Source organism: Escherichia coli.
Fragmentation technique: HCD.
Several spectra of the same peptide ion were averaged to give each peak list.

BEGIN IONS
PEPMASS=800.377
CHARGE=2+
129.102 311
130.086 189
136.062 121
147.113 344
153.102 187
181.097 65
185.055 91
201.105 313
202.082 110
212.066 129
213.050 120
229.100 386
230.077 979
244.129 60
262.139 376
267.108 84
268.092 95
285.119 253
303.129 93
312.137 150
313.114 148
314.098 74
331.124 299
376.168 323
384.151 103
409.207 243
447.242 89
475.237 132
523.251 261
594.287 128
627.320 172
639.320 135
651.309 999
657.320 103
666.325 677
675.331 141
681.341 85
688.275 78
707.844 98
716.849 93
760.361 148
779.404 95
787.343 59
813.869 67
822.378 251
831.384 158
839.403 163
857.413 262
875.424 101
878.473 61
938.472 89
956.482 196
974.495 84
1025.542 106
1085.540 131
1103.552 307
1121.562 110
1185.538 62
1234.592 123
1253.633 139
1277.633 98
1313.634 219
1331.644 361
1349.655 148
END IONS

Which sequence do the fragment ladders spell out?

Charge 2+ and m/z 800.377 put the neutral mass of the precursor at 1598.739 Da.

y ladder, read from the C-terminal end, beginning with water plus a proton (19.018):
y1 147.113: +128.095 = K
y2 262.139: +115.026 = D
y3 409.207: +147.068 = F
y4 523.251: +114.044 = N
y5 594.287: +71.036 = A
y6 651.309: +57.022 = G
y7 779.404: +128.095 = K
y8 878.473: +99.069 = V
y9 1025.542: +147.069 = F
Spacing between the final y ion and MH+: 574.20 = a gap, not read here

Reading from the N-terminal end, the b series starts at a proton (1.007):
b2 230.077: +229.070 = possibly D + N
b3 331.124: +101.047 = T

b 331.124 plus y 1025.542 differs from the neutral mass plus two protons by 244.09 = possibly D + E, or M(+15.99) + P

Combined: (229.070 Da)T(244.09 Da)FVKGANFDK. These steps give only the mass of each gap.

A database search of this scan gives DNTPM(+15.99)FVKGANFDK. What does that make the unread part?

229.070 = DN (calculated 229.070)
244.09 = PM(+15.99) (calculated 244.088)
Its calculated mass is 1598.740 Da, and the precursor gives 1598.739.

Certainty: 99%
Peak identities:
- 129.102: y1-H2O
- 130.086: y1-NH3
- 147.113: y1
- 202.082: a2
- 212.066: b2-H2O
- 213.050: b2-NH3
- 230.077: b2
- 244.129: y2-H2O
- 262.139: y2
- 303.129: a3
- 313.114: b3-H2O
- 314.098: b3-NH3
- 331.124: b3
- 409.207: y3
- 523.251: y4
- 594.287: y5
- 651.309: y6
- 779.404: y7
- 878.473: y8
- 1025.542: y9